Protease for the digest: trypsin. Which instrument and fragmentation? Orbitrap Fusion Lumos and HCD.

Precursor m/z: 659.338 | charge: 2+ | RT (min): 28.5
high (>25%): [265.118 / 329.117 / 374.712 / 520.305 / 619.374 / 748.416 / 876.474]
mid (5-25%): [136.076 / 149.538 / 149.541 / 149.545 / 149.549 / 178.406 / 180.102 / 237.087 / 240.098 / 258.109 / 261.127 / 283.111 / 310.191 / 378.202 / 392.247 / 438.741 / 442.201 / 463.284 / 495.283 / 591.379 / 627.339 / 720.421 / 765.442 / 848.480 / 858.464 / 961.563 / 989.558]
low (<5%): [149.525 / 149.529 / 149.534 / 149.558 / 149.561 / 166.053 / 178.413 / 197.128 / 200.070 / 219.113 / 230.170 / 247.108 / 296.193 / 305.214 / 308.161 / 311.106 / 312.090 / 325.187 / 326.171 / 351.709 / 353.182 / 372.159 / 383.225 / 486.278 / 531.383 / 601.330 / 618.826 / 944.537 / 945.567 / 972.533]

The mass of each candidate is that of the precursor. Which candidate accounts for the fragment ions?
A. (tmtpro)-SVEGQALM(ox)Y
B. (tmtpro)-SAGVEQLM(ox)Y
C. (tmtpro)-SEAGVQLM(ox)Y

Choice B, (tmtpro)-SAGVEQLM(ox)Y.

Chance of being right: 0.99
Interpreted peaks: immonium Y = 136.076, int(EQ-H2O) = 240.098, int(EQ) = 258.109, int(LM(ox)) = 261.127, y2-CH4SO = 265.118, cleaved tag = 305.214, y2-H2O = 311.106, y2 = 329.117, y3-CH4SO = 378.202, b1 = 392.247, y3 = 442.201, b2 = 463.284, b3 = 520.305, a4 = 591.379, b4 = 619.374, prec-CH4SO(2+) = 627.339, a5 = 720.421, b5 = 748.416, a6 = 848.480, b6-H2O = 858.464, b6 = 876.474, a7 = 961.563, b7-NH3 = 972.533, b7 = 989.558